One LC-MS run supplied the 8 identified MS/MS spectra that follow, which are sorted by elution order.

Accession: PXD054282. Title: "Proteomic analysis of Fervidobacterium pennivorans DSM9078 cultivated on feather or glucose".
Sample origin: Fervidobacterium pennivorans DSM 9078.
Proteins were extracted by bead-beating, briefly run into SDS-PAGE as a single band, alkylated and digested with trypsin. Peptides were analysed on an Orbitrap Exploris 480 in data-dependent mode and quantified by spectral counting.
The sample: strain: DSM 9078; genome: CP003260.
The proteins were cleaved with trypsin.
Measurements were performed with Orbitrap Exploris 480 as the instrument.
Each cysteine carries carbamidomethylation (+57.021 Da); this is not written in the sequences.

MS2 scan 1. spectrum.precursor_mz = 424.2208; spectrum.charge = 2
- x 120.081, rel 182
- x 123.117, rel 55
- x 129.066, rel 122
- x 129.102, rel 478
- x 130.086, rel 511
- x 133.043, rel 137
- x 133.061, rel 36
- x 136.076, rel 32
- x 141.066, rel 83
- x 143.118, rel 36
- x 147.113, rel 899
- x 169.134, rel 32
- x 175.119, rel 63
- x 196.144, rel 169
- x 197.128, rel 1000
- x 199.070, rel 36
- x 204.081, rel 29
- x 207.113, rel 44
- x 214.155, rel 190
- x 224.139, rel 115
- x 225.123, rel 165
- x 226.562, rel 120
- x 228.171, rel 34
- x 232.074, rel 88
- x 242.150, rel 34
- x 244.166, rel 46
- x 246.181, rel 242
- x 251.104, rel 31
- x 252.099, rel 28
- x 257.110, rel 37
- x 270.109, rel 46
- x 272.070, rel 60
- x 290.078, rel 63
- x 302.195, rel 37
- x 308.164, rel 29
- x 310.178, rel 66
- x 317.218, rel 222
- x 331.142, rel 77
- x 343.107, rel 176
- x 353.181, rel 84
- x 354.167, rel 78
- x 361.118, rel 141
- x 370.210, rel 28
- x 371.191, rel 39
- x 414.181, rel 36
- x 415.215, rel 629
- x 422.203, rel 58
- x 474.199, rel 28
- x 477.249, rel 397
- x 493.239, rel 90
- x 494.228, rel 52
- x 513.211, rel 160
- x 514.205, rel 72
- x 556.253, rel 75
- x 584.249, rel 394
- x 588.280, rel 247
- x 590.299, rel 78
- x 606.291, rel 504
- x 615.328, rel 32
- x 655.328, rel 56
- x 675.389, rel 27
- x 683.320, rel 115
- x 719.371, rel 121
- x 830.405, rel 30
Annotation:
- y1, 147.113
- y2, 246.181
- y3, 317.218
- y4, 477.249
- y5, 606.291
- y6, 719.371
- b2, 242.150
- b3, 371.191
- y1-H2O, 129.102
- y1-NH3, 130.086
- y2-H2O, 228.171
- y5-H2O, 588.280
- b2-H2O, 224.139
- b2-NH3, 225.123
- b3-H2O, 353.181
- b3-NH3, 354.167
- b4-H2O, 513.211
- b5-H2O, 584.249
- b6-H2O, 683.320
- a2, 214.155
- parent-H2O++, 415.215
- internal CA-CO, 204.081
- internal CA, 232.074
- internal EC-H2O, 272.070
- internal EC, 290.078
- internal CAV, 331.142
- internal ECA-H2O, 343.107
- internal ECA, 361.118
- internal LECA, 474.199
- imm. C(cam), 133.043
Interpretation: QLECAVK, high
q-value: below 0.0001

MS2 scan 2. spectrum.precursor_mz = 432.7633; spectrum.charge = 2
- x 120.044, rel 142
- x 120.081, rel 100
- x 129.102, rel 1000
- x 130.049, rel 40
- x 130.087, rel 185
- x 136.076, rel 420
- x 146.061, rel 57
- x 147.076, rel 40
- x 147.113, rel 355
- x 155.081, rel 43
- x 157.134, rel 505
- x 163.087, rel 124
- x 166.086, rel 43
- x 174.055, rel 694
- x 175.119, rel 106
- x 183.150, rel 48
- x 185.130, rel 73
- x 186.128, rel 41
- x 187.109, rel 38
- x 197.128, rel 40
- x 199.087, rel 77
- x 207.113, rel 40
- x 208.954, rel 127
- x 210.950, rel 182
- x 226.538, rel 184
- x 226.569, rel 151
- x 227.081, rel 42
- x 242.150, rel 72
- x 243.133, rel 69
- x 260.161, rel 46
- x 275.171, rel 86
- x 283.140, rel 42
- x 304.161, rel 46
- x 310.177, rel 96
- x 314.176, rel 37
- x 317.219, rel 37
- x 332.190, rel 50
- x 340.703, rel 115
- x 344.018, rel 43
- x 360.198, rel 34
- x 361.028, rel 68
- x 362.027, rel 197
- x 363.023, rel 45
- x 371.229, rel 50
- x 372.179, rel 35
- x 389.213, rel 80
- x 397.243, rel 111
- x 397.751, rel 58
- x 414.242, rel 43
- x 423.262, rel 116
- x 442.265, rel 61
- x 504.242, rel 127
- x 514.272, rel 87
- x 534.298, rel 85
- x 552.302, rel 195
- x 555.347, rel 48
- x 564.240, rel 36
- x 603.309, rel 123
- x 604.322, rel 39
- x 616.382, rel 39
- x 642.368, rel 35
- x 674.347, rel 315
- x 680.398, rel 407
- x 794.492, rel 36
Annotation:
- y1, 147.113
- y2, 310.177
- y3, 423.262
- y4, 552.302
- y5, 680.398
- y5++, 340.703
- y6++, 397.243
- b2, 185.130
- b4, 442.265
- b5, 555.347
- y1-H2O, 129.102
- y1-NH3, 130.087
- y4-H2O, 534.298
- y5-NH3++, 332.190
- a2, 157.134
- internal LKE, 371.229
- imm. Y, 136.076
Interpretation: ALKELYK, high
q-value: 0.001

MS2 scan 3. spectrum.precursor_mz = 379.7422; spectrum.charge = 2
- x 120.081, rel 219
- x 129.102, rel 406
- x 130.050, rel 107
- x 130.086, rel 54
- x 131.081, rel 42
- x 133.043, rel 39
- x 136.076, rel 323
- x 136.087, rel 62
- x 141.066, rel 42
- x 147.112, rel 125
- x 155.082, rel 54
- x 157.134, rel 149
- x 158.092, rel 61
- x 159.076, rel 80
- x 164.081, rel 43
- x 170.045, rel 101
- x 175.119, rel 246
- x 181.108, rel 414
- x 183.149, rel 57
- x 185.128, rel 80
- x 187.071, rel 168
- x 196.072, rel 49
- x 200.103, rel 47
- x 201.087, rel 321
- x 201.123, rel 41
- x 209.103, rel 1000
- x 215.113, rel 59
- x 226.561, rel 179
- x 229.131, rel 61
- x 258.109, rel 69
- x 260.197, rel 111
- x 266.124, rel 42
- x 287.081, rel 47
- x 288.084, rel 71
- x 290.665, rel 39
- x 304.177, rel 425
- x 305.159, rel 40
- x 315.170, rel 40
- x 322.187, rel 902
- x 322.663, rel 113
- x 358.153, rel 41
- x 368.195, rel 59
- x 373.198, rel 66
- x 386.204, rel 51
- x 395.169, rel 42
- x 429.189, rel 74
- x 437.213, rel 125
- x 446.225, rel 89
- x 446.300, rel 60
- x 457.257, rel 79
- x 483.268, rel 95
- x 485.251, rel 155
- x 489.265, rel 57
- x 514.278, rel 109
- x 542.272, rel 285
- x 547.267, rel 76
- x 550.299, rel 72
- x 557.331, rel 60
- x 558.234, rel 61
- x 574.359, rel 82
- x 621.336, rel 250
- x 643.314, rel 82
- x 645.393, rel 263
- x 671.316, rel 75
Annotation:
- y1, 147.112
- y2, 260.197
- y4, 446.300
- y5, 574.359
- y6, 645.393
- b2, 185.128
- y1-H2O, 129.102
- y1-NH3, 130.086
- y5-NH3, 557.331
- a2, 157.134
Interpretation: IAQSVIK, fairly high
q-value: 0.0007

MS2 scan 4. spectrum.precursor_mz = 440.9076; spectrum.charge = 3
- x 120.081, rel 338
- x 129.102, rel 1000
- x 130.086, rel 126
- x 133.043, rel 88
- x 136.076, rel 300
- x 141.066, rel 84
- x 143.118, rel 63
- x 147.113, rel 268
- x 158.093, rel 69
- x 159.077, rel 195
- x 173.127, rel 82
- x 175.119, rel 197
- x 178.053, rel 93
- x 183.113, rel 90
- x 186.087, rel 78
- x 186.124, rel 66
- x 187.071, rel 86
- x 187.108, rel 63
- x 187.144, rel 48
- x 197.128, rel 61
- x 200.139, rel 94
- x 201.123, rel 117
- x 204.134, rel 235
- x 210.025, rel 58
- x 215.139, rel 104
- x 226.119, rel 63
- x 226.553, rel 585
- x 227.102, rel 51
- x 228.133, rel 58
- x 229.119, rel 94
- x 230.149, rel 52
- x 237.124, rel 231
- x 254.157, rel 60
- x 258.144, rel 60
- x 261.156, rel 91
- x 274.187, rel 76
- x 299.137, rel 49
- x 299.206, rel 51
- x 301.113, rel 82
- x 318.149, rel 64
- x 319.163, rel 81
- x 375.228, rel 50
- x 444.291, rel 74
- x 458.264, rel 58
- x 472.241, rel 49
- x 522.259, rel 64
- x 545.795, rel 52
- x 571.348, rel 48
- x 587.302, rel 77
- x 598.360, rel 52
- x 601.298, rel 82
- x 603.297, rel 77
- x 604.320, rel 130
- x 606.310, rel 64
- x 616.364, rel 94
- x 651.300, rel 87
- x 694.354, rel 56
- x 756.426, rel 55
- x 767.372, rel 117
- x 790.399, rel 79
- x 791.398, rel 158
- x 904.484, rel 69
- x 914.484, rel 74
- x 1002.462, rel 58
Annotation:
- y1, 147.113
- y3, 375.228
- y4, 522.259
- y5, 651.300
- y10++, 604.320
- b2, 215.139
- b4, 458.264
- b5, 571.348
- y1-H2O, 129.102
- y1-NH3, 130.086
- y2-H2O, 258.144
- y5-CH4SO, 587.302
- y8-CH4SO, 914.484
- b2-H2O, 197.128
- a2, 187.144
Interpretation: LTKDLVEM(ox)VEK, fairly high
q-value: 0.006

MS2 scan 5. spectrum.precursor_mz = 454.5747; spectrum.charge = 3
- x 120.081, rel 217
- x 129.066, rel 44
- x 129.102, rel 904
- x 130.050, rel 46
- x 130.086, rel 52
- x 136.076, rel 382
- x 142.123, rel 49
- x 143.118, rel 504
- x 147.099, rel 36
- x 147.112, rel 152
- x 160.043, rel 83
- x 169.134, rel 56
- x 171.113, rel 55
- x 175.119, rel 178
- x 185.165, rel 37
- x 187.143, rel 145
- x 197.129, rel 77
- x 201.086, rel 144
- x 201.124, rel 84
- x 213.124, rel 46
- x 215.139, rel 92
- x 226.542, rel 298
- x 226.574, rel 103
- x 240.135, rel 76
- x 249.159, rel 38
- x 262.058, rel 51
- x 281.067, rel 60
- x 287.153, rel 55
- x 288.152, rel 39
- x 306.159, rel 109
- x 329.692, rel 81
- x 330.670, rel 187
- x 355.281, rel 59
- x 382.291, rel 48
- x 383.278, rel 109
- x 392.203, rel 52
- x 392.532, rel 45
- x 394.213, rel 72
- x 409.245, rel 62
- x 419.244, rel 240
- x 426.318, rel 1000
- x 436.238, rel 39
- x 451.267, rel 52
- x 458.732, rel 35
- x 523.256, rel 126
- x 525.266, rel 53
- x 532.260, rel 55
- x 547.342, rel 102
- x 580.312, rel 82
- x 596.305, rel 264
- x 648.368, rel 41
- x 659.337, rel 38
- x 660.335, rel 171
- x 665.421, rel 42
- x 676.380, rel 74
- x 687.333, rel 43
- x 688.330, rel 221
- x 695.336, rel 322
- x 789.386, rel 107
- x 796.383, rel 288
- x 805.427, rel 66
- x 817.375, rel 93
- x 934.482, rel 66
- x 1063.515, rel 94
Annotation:
- y1, 175.119
- y2, 306.159
- y3, 419.244
- y4, 547.342
- y5, 676.380
- y6, 805.427
- y7, 934.482
- y8, 1063.515
- y8++, 532.260
- y9++, 596.305
- b2, 171.113
- y2-H2O, 288.152
- y5-H2O++, 329.692
- y6-H2O++, 394.213
- y7-H2O++, 458.732
- y8-H2O++, 523.256
- a2, 143.118
Interpretation: GLKEEEEKLMR, high
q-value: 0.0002

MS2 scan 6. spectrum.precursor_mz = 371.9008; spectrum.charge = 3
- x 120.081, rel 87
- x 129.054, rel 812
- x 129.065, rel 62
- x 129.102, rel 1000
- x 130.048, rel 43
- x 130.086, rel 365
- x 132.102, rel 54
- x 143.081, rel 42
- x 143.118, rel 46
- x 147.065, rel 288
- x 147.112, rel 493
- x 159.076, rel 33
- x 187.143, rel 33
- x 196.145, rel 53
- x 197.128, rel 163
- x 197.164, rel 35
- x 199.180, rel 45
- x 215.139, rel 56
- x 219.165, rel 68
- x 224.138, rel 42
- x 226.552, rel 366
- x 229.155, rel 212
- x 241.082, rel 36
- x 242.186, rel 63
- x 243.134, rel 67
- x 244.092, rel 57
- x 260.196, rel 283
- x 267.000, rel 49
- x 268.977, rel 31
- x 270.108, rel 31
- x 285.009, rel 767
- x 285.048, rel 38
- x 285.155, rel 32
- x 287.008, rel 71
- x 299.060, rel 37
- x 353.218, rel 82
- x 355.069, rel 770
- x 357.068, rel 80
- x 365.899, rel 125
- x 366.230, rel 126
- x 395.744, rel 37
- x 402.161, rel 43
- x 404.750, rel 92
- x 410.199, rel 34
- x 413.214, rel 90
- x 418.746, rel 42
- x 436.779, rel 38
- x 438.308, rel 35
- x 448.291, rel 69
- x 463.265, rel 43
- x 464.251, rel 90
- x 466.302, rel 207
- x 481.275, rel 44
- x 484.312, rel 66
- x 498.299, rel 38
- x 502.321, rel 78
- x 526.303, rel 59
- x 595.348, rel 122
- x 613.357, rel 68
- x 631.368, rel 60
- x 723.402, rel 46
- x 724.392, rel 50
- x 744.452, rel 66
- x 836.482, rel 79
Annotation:
- y1, 147.112
- y2, 260.196
- y3++, 187.143
- y4, 502.321
- y5, 631.368
- y6, 744.452
- y7++, 436.779
- y1-H2O, 129.102
- y1-NH3, 130.086
- y2-H2O, 242.186
- y4-H2O, 484.312
- y5-H2O, 613.357
- b2-H2O, 224.138
- b3-NH3, 353.218
- b4-NH3, 466.302
- b5-NH3, 595.348
- b6-H2O, 723.402
- b6-NH3, 724.392
- b7-H2O, 836.482
- b7-H2O++, 418.746
- parent-H2O+++, 365.899
- parent-NH3+++, 366.230
Interpretation: QIKLEEILK, high
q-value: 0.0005

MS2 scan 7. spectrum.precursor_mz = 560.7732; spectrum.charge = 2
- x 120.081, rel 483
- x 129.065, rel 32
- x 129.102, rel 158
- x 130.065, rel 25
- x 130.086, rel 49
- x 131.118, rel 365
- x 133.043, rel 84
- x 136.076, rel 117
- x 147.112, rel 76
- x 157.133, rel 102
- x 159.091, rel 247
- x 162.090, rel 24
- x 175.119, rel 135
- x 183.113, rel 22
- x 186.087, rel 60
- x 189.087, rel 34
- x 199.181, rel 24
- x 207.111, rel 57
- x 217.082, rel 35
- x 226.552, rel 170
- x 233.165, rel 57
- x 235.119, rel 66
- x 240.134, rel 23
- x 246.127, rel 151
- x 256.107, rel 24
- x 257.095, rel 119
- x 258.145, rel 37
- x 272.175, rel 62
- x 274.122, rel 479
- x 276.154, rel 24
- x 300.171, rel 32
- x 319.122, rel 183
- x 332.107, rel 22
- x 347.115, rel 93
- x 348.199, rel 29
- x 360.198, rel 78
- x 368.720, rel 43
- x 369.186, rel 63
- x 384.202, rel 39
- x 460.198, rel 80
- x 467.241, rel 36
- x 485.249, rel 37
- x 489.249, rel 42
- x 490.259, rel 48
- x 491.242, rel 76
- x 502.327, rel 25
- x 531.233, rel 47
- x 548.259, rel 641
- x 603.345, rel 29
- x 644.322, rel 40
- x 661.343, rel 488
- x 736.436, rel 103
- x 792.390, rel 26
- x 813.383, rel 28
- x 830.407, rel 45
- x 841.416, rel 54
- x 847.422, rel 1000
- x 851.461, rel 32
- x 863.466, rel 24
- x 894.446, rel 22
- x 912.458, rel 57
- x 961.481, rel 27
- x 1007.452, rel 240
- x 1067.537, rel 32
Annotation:
- y1, 175.119
- y3, 360.198
- y4, 491.242
- y5, 548.259
- y6, 661.343
- y7, 847.422
- y8, 1007.452
- b2, 274.122
- b3, 460.198
- y5-NH3, 531.233
- y6-NH3, 644.322
- internal GQ, 186.087
- internal WL-CO, 272.175
- internal WL, 300.171
- internal CW-CO, 319.122
- internal CW, 347.115
- imm. C(cam), 133.043
- imm. W, 159.091
Interpretation: ICWLGMGQR, high
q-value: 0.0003

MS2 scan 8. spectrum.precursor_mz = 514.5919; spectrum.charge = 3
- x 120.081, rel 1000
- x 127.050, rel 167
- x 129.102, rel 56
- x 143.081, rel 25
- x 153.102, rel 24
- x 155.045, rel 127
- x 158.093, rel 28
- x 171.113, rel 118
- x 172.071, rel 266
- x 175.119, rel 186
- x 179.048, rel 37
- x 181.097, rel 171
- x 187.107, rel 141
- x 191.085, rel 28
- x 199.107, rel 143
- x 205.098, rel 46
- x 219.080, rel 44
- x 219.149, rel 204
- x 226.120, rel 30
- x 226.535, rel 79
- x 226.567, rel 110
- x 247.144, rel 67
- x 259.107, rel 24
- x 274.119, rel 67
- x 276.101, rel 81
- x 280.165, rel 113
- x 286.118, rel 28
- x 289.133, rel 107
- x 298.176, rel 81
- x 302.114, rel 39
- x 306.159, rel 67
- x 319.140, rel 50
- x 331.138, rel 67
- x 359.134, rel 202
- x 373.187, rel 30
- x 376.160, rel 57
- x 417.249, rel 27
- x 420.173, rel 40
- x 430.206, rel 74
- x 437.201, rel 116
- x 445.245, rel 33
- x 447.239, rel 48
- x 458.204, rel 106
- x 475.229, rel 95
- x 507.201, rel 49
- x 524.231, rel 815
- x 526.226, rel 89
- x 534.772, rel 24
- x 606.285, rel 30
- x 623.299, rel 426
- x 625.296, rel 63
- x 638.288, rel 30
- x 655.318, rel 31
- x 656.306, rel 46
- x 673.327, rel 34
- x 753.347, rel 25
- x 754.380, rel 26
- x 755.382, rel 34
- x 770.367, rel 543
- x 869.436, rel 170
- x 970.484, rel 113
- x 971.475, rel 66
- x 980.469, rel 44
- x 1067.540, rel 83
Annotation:
- y1, 175.119
- y2, 306.159
- y3, 437.201
- y4, 524.231
- y5, 623.299
- y6, 770.367
- y7, 869.436
- y8, 970.484
- y9, 1067.540
- b2, 172.071
- b3, 319.140
- b4, 376.160
- b5, 475.229
- b7, 673.327
- y1-NH3, 158.093
- y2-NH3, 289.133
- y3-NH3, 420.173
- y4-NH3, 507.201
- y6-NH3, 753.347
- b2-NH3, 155.045
- b3-NH3, 302.114
- b4-NH3, 359.134
- b5-NH3, 458.204
- b7-H2O, 655.318
- b7-NH3, 656.306
- b8-H2O, 754.380
- internal PT-CO, 171.113
- internal PT-H2O, 181.097
- internal VS, 187.107
- internal SM-CO, 191.085
- internal PT, 199.107
- internal FG, 205.098
- internal SM, 219.080
- internal VF-CO, 219.149
- internal VF, 247.144
- internal VPT-H2O, 280.165
- internal VPT, 298.176
- internal PTVF, 445.245
- imm. F, 120.081
Interpretation: GNFGVPTVFVSMMR, high
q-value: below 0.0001